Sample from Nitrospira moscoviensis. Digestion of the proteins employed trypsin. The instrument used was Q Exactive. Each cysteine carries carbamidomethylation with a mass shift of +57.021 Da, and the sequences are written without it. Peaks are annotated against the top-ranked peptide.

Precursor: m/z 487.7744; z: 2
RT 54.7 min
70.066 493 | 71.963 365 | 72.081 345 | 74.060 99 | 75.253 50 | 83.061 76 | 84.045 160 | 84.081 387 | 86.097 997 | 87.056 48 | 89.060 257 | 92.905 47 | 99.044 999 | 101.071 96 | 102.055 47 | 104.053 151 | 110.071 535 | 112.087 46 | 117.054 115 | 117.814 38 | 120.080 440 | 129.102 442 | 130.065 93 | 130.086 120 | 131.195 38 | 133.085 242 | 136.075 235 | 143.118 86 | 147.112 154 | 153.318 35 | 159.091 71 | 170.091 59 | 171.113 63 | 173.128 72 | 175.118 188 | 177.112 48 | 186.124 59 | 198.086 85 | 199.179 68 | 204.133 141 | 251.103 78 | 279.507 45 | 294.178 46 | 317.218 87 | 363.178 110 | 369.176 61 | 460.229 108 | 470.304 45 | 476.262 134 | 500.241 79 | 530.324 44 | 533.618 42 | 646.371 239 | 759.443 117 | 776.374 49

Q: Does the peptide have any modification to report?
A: No, nothing to report.

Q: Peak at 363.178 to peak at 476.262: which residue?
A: The gap comes to 113.084. The residue that fits is leucine or isoleucine (L/I), residue mass 113.084.

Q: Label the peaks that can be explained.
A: 175.118 y1, 363.178 y3, 476.262 y4, 646.371 y6, 759.443 y7, 198.086 b2-H2O, 369.176 b4-NH3, 101.071 a1, 84.045 immonium Q-NH3, 86.097 immonium L/I, 104.053 immonium M, 112.087 immonium R-NH3

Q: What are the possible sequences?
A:
- QSLGLLGMR [99%]

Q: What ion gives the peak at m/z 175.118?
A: What appears at m/z 175.118 is y1, namely the last residue (R), charge 1+.